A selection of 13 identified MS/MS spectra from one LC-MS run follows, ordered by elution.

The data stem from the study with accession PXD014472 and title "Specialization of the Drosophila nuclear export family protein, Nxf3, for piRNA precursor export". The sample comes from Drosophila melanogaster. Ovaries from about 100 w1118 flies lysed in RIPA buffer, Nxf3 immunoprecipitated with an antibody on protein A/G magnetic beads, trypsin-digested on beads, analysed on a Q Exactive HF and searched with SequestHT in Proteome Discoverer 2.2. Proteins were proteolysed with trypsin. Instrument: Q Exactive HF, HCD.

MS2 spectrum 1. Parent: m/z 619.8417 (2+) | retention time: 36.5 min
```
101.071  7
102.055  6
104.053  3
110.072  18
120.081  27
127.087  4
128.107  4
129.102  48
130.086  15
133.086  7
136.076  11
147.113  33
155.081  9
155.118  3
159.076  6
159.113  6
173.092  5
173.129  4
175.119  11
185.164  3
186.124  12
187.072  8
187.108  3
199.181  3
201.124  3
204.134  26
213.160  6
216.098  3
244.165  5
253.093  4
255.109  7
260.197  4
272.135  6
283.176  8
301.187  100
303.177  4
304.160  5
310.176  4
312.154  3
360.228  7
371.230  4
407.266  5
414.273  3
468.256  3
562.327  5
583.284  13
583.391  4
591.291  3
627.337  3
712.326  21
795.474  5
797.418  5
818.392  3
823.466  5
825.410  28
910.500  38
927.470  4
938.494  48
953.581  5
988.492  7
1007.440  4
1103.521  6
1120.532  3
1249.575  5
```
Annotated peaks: 147.113 [y_1]; 204.134 [y_2]; 301.187 [y_3]; 414.273 [y_4]; 562.327 [y_10++]; 272.135 [b_2]; 468.256 [b_4]; 583.284 [b_5]; 712.326 [b_6]; 825.410 [b_7]; 938.494 [b_8]; 129.102 [y_1-H2O]; 130.086 [y_1-NH3]; 186.124 [y_2-H2O]; 187.108 [y_2-NH3]; 283.176 [y_3-H2O]; 255.109 [b_2-NH3]; 797.418 [a_7]; 910.500 [a_8]; 127.087 [PG-CO internal]; 155.081 [PG internal]; 312.154 [PVD internal]; 102.055 [E immonium]
Match: DRPVDELLPGK [0.99]
Elemental formula: C54H91N15O18 | Neutral mass: 1237.669 Da

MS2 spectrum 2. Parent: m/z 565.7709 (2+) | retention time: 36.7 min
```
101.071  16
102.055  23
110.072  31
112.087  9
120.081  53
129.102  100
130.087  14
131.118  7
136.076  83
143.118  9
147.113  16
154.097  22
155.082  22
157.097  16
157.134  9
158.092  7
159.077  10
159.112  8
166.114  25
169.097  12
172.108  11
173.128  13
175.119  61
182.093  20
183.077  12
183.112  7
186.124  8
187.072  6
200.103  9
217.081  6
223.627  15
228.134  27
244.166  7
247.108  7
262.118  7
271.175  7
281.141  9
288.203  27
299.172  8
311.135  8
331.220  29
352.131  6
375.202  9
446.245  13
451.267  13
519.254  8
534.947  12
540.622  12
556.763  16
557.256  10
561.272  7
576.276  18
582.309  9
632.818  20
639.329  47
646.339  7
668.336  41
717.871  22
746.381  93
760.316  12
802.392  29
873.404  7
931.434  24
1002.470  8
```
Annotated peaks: 175.119 [y_1]; 288.203 [y_2]; 451.267 [y_3]; 582.309 [y_4]; 639.329 [y_5]; 802.392 [y_6]; 931.434 [y_7]; 1002.470 [y_8]; 200.103 [b_2]; 158.092 [y_1-NH3]; 271.175 [y_2-NH3]; 182.093 [b_2-H2O]; 183.077 [b_2-NH3]; 311.135 [b_3-H2O]; 101.071 [a_1]; 172.108 [a_2]; 556.763 [p-H2O++]; 557.256 [p-NH3++]; 352.131 [YGM internal]; 102.055 [E immonium]; 112.087 [R-NH3 immonium]; 136.076 [Y immonium]
Match: QAEYGMYIR [0.99]
Elemental formula: C50H75N13O15S | Neutral mass: 1129.527 Da

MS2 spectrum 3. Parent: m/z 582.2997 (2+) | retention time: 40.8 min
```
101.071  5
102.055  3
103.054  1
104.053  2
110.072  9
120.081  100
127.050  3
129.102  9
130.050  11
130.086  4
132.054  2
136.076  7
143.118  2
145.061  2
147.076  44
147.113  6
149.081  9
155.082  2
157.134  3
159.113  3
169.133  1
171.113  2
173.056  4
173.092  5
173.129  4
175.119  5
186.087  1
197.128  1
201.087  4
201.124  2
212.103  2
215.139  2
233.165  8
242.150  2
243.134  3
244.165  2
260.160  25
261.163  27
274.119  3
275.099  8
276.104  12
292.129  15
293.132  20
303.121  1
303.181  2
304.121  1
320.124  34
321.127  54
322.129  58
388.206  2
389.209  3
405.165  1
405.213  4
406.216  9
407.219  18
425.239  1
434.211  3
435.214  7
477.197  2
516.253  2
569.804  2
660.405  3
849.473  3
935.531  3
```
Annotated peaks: 147.113 [y_1]; 849.473 [y_7]; 425.239 [y_7++]; 201.087 [b_2]; 129.102 [y_1-H2O]; 130.086 [y_1-NH3]; 173.092 [a_2]; 102.055 [E immonium]; 136.076 [Y immonium]
Match: AENPYTDIIK [0.85]
Elemental formula: C52H82N12O18 | Source protein: Dynein light intermediate chain (Dlic, Q9VZ20) | Position in protein: 327-336 | Neutral mass: 1162.585 Da

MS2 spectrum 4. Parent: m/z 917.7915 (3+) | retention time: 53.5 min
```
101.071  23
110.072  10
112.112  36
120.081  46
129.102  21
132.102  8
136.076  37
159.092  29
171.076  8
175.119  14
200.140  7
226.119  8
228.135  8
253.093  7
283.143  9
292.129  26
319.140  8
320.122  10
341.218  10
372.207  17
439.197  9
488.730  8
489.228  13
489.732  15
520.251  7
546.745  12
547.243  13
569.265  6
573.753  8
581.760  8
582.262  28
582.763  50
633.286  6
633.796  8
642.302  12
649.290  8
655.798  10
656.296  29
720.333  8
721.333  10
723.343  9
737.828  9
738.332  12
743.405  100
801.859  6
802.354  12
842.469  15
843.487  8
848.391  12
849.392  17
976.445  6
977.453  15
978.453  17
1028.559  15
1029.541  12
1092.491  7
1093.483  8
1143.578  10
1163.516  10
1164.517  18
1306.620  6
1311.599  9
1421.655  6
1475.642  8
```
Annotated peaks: 175.119 [y_1]; 743.405 [y_6]; 372.207 [y_6++]; 842.469 [y_7]; 1028.559 [y_8]; 1143.578 [y_9]; 1306.620 [y_10]; 1421.655 [y_11]; 976.445 [y_16++]; 1029.541 [b_10]; 101.071 [Q immonium]; 136.076 [Y immonium]; 159.092 [W immonium]
Match: KVIETGTANDSTIDYDWVPQETLR [0.90]
Elemental formula: C120H187N31O43 | Source protein: Translocon-associated protein subunit alpha (l(1)G0320, Q9W335) | Position in protein: 235-258 | Neutral mass: 2750.353 Da

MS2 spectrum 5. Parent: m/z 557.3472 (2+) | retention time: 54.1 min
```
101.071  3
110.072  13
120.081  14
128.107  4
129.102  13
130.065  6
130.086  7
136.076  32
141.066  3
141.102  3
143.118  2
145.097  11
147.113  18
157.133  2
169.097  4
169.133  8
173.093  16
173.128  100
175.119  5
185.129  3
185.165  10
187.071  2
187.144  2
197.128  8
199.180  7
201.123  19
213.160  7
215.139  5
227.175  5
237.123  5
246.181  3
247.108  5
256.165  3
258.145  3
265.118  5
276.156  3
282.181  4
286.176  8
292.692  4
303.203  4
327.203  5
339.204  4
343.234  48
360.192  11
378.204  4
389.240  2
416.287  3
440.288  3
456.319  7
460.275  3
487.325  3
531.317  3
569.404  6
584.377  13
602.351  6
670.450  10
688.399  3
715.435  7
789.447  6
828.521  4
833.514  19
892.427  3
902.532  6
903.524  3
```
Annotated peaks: 147.113 [y_1]; 276.156 [y_2]; 389.240 [y_3]; 460.275 [y_4]; 531.317 [y_5]; 602.351 [y_6]; 715.435 [y_7]; 828.521 [y_8]; 173.093 [b_2]; 286.176 [b_3]; 129.102 [y_1-H2O]; 130.086 [y_1-NH3]; 258.145 [y_2-H2O]; 145.097 [a_2]
Match: TALLLAAAIEK [0.99]
Elemental formula: C51H92N12O15 | Neutral mass: 1112.680 Da

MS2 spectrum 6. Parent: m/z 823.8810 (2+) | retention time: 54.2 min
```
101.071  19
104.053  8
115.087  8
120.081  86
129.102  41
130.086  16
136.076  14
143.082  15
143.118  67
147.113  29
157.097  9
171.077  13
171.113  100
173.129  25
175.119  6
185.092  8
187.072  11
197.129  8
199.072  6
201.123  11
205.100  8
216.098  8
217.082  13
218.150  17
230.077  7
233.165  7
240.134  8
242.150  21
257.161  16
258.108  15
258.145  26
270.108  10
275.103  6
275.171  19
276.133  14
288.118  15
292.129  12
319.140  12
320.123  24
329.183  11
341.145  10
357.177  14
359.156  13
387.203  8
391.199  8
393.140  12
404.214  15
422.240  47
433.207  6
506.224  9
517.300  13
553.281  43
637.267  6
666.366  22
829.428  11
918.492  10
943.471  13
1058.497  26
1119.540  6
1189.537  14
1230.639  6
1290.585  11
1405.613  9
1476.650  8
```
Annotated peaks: 147.113 [y_1]; 275.171 [y_2]; 422.240 [y_3]; 553.281 [y_4]; 666.366 [y_5]; 829.428 [y_6]; 943.471 [y_7]; 1058.497 [y_8]; 1189.537 [y_9]; 1290.585 [y_10]; 1405.613 [y_11]; 1476.650 [y_12]; 171.113 [b_2]; 242.150 [b_3]; 357.177 [b_4]; 129.102 [y_1-H2O]; 130.086 [y_1-NH3]; 257.161 [y_2-H2O]; 258.145 [y_2-NH3]; 143.118 [a_2]; 329.183 [a_4]; 115.087 [AA-CO internal]; 143.082 [AA internal]; 187.072 [AD internal]; 199.072 [DT-H2O internal]; 217.082 [DT internal]; 230.077 [DN internal]; 258.108 [AAD internal]; 270.108 [ADT-H2O internal]; 276.133 [FQ internal]; 288.118 [ADT internal]; 359.156 [AADT internal]; 391.199 [NYL internal]; 393.140 [DNY internal]; 506.224 [DNYL internal]; 101.071 [Q immonium]; 104.053 [M immonium]; 120.081 [F immonium]; 136.076 [Y immonium]
Match: VAADTMDNYLMFQK [0.99]
Elemental formula: C72H111N17O23S2 | Neutral mass: 1645.747 Da

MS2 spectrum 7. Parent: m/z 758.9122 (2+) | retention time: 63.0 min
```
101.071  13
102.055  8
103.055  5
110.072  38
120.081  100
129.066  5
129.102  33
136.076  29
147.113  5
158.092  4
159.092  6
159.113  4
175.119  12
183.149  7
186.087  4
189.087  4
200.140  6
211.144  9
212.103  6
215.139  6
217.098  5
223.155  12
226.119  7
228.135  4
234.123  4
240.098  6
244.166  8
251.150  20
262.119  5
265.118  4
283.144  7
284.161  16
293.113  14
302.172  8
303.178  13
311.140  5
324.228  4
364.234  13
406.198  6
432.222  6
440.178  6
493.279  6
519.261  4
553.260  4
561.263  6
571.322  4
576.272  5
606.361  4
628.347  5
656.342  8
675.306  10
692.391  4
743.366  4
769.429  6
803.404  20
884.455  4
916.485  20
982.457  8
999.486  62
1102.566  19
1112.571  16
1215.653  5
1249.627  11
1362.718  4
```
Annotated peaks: 175.119 [y_1]; 576.272 [y_5]; 803.404 [y_7]; 916.485 [y_8]; 1102.566 [y_9]; 1215.653 [y_10]; 189.087 [b_2]; 302.172 [b_3]; 158.092 [y_1-NH3]; 284.161 [b_3-H2O]; 102.055 [E immonium]; 159.092 [W immonium]
Match: TSLLWINLENSAR [0.99]
Elemental formula: C67H109N19O21 | Source protein: Phosphoribosylformylglycinamidine synthase (Pfas, P35421) | Position in protein: 859-871 | Neutral mass: 1515.810 Da

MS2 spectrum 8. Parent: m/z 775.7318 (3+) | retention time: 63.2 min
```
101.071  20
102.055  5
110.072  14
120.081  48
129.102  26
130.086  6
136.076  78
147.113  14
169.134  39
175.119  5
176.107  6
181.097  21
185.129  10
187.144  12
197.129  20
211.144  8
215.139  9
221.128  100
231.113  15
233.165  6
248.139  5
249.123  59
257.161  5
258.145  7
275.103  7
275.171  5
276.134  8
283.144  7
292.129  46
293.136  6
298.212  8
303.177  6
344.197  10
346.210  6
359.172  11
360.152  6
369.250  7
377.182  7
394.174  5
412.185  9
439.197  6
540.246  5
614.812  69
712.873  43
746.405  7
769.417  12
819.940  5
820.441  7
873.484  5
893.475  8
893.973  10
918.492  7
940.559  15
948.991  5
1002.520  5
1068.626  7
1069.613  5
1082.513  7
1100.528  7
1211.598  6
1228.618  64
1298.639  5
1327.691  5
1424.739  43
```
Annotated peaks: 147.113 [y_1]; 275.171 [y_2]; 346.210 [y_3]; 873.484 [y_7]; 1002.520 [y_8]; 1228.618 [y_10]; 614.812 [y_10++]; 1327.691 [y_11]; 1424.739 [y_12]; 712.873 [y_12++]; 769.417 [y_13++]; 819.940 [y_14++]; 893.475 [y_15++]; 249.123 [b_2]; 412.185 [b_3]; 540.246 [b_4]; 129.102 [y_1-H2O]; 130.086 [y_1-NH3]; 257.161 [y_2-H2O]; 258.145 [y_2-NH3]; 1211.598 [y_10-NH3]; 948.991 [y_16-NH3++]; 231.113 [b_2-H2O]; 394.174 [b_3-H2O]; 221.128 [a_2]; 169.134 [PV-CO internal]; 187.144 [TL-CO internal]; 197.129 [PV internal]; 211.144 [LP internal]; 215.139 [TL internal]; 248.139 [QF-CO internal]; 276.134 [QF internal]; 292.129 [YQ internal]; 359.172 [QFT-H2O internal]; 377.182 [QFT internal]; 439.197 [FYQ internal]; 101.071 [Q immonium]; 102.055 [E immonium]; 120.081 [F immonium]; 136.076 [Y immonium]; 820.441 [y_14++ 13C]; 893.973 [y_15++ 13C]
Match: TFYQFTLPVPEELREEAQK [0.99]
Elemental formula: C107H161N25O33 | Neutral mass: 2324.174 Da

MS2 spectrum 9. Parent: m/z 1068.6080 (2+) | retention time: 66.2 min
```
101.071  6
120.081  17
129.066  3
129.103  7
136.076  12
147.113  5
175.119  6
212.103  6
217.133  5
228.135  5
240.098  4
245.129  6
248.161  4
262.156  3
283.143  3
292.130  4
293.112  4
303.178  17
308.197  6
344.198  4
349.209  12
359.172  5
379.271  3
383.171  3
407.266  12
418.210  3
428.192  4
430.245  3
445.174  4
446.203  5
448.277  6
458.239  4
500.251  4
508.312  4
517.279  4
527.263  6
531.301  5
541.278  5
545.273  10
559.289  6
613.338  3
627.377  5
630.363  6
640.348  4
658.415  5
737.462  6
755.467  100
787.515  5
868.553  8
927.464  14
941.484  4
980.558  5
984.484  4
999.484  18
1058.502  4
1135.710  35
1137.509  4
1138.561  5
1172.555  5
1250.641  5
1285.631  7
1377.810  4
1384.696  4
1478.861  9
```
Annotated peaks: 147.113 [y_1]; 248.161 [y_2]; 349.209 [y_3]; 448.277 [y_4]; 658.415 [y_6]; 755.467 [y_7]; 868.553 [y_8]; 1135.710 [y_11]; 1377.810 [y_13]; 1478.861 [y_14]; 559.289 [b_6]; 129.103 [y_1-H2O]; 737.462 [y_7-H2O]; 541.278 [b_6-H2O]; 640.348 [b_7-H2O]; 984.484 [b_10-NH3]; 1138.561 [b_12-NH3]; 212.103 [GGP internal]; 217.133 [PF-CO internal]; 245.129 [PF internal]; 308.197 [LPP internal]; 344.198 [PFV internal]; 359.172 [GGPF internal]; 407.266 [PPLV internal]; 508.312 [PPLVT internal]; 101.071 [Q immonium]; 120.081 [F immonium]
Match: LSGGPFVTNQPGLLPPLVTTK [0.99]
Elemental formula: C99H162N24O28 | Source protein: Secretory 24CD, isoform C (Sec24CD, M9PC99) | Position in protein: 440-460 | Neutral mass: 2135.201 Da

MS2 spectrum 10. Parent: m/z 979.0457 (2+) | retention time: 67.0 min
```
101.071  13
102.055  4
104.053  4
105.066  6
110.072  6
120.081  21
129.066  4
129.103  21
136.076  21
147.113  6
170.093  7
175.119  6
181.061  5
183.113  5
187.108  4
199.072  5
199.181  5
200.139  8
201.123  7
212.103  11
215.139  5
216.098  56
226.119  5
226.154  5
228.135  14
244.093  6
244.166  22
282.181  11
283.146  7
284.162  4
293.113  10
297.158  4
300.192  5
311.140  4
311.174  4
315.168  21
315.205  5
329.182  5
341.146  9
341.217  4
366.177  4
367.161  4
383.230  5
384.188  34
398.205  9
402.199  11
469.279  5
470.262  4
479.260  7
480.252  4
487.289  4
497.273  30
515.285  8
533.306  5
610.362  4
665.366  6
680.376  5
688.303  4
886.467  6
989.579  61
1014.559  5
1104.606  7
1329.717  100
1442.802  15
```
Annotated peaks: 175.119 [y_1]; 533.306 [y_5]; 680.376 [y_6]; 989.579 [y_9]; 1104.606 [y_10]; 1329.717 [y_12]; 665.366 [y_12++]; 1442.802 [y_13]; 216.098 [b_2]; 315.168 [b_3]; 402.199 [b_4]; 515.285 [b_5]; 199.072 [b_2-NH3]; 297.158 [b_3-H2O]; 384.188 [b_4-H2O]; 497.273 [b_5-H2O]; 610.362 [b_6-H2O]; 487.289 [a_5]; 183.113 [SI-H2O internal]; 187.108 [VS internal]; 200.139 [QV-CO internal]; 201.123 [SI internal]; 215.139 [TL internal]; 226.119 [PQ internal]; 228.135 [QV internal]; 244.093 [QD internal]; 282.181 [VSI-H2O internal]; 300.192 [VSI internal]; 341.146 [PQD internal]; 101.071 [Q immonium]; 120.081 [F immonium]
Match: SQVSIIPQDPVLFSGTLR [0.99]
Elemental formula: C88H145N23O27 | Source protein: LD17001p (rdog, Q961D3) | Position in protein: 1172-1189 | Neutral mass: 1956.077 Da

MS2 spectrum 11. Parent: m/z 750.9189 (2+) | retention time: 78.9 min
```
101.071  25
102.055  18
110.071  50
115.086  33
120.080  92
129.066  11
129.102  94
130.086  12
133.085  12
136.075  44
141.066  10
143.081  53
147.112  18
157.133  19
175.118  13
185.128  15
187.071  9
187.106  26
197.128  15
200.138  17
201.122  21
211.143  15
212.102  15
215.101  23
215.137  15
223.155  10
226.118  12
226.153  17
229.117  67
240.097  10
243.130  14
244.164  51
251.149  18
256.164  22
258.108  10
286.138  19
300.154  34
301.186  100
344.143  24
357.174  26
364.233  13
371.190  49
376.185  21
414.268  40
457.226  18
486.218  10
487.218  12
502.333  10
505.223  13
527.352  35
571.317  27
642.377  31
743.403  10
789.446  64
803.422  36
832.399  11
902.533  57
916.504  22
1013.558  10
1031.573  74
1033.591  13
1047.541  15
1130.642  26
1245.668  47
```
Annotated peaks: 147.112 [y_1]; 244.164 [y_2]; 301.186 [y_3]; 414.268 [y_4]; 527.352 [y_5]; 642.377 [y_6]; 789.446 [y_7]; 902.533 [y_8]; 1031.573 [y_9]; 1130.642 [y_10]; 1245.668 [y_11]; 143.081 [b_2]; 256.164 [b_3]; 371.190 [b_4]; 129.102 [y_1-H2O]; 130.086 [y_1-NH3]; 226.153 [y_2-H2O]; 1013.558 [y_9-H2O]; 115.086 [a_2]; 157.133 [AI-CO internal]; 185.128 [AI internal]; 187.106 [DV-CO internal]; 201.122 [ID-CO internal]; 215.101 [DV internal]; 215.137 [EI-CO internal]; 229.117 [ID internal]; 243.130 [EI internal]; 300.154 [AID internal]; 344.143 [DVE internal]; 376.185 [IFD internal]; 457.226 [IDVE internal]; 505.223 [EIFD internal]; 102.055 [E immonium]; 120.080 [F immonium]
Match: AAIDVEIFDLLGPK [0.99]
Elemental formula: C70H113N15O21 | Source protein: Probable glutamine--tRNA ligase (GlnRS, Q9Y105) | Position in protein: 170-183 | Neutral mass: 1499.823 Da

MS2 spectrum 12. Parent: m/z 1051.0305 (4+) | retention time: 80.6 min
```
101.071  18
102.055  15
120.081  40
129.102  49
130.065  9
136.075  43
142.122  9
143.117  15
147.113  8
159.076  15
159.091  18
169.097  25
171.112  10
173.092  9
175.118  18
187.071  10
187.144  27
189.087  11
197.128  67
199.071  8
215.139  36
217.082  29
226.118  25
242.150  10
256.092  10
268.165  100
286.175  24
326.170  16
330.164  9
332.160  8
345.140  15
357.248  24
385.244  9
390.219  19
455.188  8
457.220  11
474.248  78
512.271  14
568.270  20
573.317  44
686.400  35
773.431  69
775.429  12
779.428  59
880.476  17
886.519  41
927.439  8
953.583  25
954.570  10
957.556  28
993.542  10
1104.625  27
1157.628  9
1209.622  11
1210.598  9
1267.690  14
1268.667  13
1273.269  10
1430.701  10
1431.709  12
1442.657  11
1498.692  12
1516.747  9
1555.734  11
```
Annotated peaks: 175.118 [y_1]; 474.248 [y_4]; 573.317 [y_5]; 686.400 [y_6]; 773.431 [y_7]; 886.519 [y_8]; 957.556 [y_9]; 1104.625 [y_10]; 1267.690 [y_11]; 215.139 [b_2]; 286.175 [b_3]; 385.244 [b_4]; 457.220 [y_4-NH3]; 197.128 [b_2-H2O]; 268.165 [b_3-H2O]; 187.144 [a_2]; 357.248 [a_4]; 143.117 [AV-CO internal]; 169.097 [PA internal]; 171.112 [AV internal]; 173.092 [TA internal]; 189.087 [SE-CO internal]; 199.071 [SE-H2O internal]; 217.082 [SE internal]; 242.150 [QL internal]; 345.140 [SEQ internal]; 101.071 [Q immonium]; 102.055 [E immonium]; 120.081 [F immonium]; 136.075 [Y immonium]
Match: LTAVSEQLSYIIQQNHEELTKDDDYYFALSLVPAMR [0.90]
Elemental formula: C188H290N46O61S | Neutral mass: 4200.093 Da

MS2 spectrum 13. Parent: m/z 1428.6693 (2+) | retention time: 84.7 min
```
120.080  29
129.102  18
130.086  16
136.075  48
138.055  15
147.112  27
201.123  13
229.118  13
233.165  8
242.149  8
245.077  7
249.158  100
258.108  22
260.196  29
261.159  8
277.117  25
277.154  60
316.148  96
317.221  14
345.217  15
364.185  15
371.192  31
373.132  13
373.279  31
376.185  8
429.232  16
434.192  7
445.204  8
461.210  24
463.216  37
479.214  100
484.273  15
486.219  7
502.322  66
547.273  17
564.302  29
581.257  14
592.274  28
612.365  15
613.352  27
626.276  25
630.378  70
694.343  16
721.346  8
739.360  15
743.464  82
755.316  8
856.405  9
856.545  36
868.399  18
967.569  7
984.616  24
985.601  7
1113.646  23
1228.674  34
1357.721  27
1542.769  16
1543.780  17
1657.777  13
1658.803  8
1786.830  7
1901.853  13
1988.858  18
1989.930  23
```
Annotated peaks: 147.112 [y_1]; 260.196 [y_2]; 373.279 [y_3]; 502.322 [y_4]; 630.378 [y_5]; 743.464 [y_6]; 856.545 [y_7]; 1113.646 [y_9]; 1228.674 [y_10]; 1357.721 [y_11]; 277.154 [b_2]; 364.185 [b_3]; 479.214 [b_4]; 739.360 [b_6]; 868.399 [b_7]; 129.102 [y_1-H2O]; 130.086 [y_1-NH3]; 612.365 [y_5-H2O]; 613.352 [y_5-NH3]; 967.569 [y_8-NH3]; 721.346 [b_6-H2O]; 249.158 [a_2]; 201.123 [IS internal]; 229.118 [DL internal]; 233.165 [LF-CO internal]; 242.149 [QL internal]; 245.077 [DE internal]; 258.108 [EQ internal]; 261.159 [LF internal]; 277.117 [FE internal]; 316.148 [ISD internal]; 371.192 [EQL internal]; 373.132 [DEQ internal]; 376.185 [DLF internal]; 429.232 [ISDL internal]; 463.216 [SDLF internal]; 484.273 [EQLL internal]; 486.219 [DEQL internal]; 120.080 [F immonium]; 136.075 [Y immonium]
Match: YISDLFESDEDNAEDEQLLQELLK [0.99]
Elemental formula: C124H190N28O49 | Neutral mass: 2855.324 Da